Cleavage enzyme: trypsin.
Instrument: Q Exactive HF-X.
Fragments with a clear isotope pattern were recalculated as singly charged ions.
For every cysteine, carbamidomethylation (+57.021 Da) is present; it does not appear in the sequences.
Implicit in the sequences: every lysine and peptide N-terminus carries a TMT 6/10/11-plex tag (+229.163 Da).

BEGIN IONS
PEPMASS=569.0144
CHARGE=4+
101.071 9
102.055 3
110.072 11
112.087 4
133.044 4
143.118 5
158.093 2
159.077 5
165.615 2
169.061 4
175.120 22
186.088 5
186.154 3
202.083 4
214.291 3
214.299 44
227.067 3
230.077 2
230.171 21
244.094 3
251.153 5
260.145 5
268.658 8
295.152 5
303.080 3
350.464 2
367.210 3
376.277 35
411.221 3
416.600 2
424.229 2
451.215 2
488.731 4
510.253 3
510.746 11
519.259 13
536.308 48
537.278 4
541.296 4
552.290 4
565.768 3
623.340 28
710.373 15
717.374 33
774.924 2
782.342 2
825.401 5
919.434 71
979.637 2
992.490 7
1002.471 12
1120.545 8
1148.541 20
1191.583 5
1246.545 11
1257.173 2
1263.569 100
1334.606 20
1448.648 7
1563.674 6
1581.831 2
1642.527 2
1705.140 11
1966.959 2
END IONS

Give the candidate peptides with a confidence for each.
RDTDSDTQDANDSSCK
Reliability: 0.99
Alternatives: none

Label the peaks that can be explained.
y1 (376.28) | y2 (536.31) | y2 2+ (268.66) | y3 (623.34) | y4 (710.37) | y5 (825.40) | b2 2+ (251.15) | b4 (717.37) | b6 (919.43) | b7 2+ (510.75) | b8 (1148.54) | b9 (1263.57) | b10 (1334.61) | b11 (1448.65) | b12 (1563.67) | b12 2+ (782.34) | y2-NH3 2+ (260.15) | b6-H2O 2+ (451.22) | b7-H2O (1002.47) | b8-H2O 2+ (565.77) | b9-NH3 (1246.55) | a8 (1120.55) | int(AN-CO) (158.09) | int(AN) (186.09) | int(ND-CO) (202.08) | int(ND) (230.08) | int(QD) (244.09) | immonium Q (101.07) | immonium R-NH3 (112.09) | immonium C(cam) (133.04) | cleaved tag (230.17)